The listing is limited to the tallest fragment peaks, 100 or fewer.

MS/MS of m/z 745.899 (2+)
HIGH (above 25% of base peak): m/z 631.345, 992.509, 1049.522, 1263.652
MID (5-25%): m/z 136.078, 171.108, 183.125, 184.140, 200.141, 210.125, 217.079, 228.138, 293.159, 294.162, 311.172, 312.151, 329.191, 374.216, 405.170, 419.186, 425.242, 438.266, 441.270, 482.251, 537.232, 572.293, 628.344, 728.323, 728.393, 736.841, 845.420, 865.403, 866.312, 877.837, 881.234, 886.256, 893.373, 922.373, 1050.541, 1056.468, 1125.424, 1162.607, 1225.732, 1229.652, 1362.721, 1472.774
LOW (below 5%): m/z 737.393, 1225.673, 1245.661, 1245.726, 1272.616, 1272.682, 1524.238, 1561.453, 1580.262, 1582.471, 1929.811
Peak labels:
405.17	y3 +RDD
631.35	y5 +LL
845.42	y7 +VD
992.51	y8 +F
1049.52	y9 +G
1162.61	y10 +L
1263.65	y11 +T
1362.72	y12 +V
228.14	b2 +QV
1245.66	y11-H2O
210.13	b2-H2O
311.17	b3-H2O
312.15	b3-NH3
425.24	b4-NH3
482.25	b5-NH3
628.34	b6-H2O
728.39	b7-NH3
1225.67	b11-NH3
200.14	a2
737.39	precursor-NH3²⁺
441.27	internal VDLL
Ranking:
- QVTLGFVDLLRDD (confidence 0.99)
Modifications: none; Calculated monoisotopic mass: 1489.7777 Da; Share of listed intensity explained: 60%; Neutral mass: 1489.783 Da; Termini: one end was not made by the enzyme

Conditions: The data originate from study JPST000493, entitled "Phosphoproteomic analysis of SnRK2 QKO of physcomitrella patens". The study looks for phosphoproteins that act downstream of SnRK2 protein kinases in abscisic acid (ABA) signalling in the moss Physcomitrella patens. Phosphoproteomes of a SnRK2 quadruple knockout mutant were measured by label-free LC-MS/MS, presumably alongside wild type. Sample details: organism: Physcomitrella patens. Digestion: trypsin. Acquired on TripleTOF 5600.